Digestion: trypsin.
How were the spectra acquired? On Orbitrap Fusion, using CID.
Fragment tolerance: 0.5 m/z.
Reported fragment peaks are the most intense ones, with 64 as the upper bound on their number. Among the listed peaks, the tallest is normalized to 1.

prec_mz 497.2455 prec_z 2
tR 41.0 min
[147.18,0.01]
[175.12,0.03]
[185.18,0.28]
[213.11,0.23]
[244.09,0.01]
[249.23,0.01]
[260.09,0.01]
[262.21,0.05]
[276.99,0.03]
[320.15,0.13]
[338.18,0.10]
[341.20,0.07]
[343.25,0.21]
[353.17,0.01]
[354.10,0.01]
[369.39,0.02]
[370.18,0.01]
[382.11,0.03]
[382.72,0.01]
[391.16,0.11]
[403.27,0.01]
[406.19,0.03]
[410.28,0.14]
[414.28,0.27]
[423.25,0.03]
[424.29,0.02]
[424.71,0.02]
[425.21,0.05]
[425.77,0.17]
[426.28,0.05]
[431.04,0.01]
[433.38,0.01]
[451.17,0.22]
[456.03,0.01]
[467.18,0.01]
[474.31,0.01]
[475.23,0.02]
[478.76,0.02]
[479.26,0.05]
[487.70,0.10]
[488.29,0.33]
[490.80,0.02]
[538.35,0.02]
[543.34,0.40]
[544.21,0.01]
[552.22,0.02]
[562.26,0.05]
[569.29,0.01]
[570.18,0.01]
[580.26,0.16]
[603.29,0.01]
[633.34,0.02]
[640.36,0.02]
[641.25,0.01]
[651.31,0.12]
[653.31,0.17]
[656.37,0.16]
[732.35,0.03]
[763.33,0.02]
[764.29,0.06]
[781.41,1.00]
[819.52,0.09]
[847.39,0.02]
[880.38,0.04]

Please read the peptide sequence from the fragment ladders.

Given a precursor m/z of 497.2455 and a charge of 2+, the neutral mass equals 992.476 Da.

y series, reading in from the C-terminus, initial value water plus a proton (19.018):
y2 262.21: +243.19 = possibly D + K/Q, or E + N, or G + W, or R + S (order not shown)
y3 391.16: +128.95 = E
y4 538.35: +147.19 = F
y5 653.31: +114.96 = D
y6 781.41: +128.10 = K/Q
y7 880.38: +98.97 = V
Step from the last y ion to MH+: 113.10 = L/I

Reading the b ions from the N-terminus, with a proton (1.007) as the start:
b2 213.11: +212.10 = possibly D + P, or L/I + V (order not shown)
b3 341.20: +128.09 = K/Q
b? 732.35: +391.15 = an unassigned stretch
The whole peptide (MH+ - H2O) lies 243.12 above the last b ion, matching possibly D + K/Q, or E + N, or G + W, or R + S (order not shown)

The steps fix LV(K/Q)DFE(243.19 Da), where a mass stands for residues that they leave open. Read L as L or I.

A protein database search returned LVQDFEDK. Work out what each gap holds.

243.19 = DK (calculated 243.122)
Peptide mass: 992.481 Da (calculated).

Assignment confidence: almost certain, 99%
Peak labels:
  781.41 y(6)
  488.29 precursor-H2O^2
  185.18 a(2)
  213.11 b(2)
  653.31 y(5)
  391.16 y(3)
  341.20 b(3)
  764.29 y(6)-NH3
  262.21 y(2)
  880.38 y(7)
  732.35 b(6)
  538.35 y(4)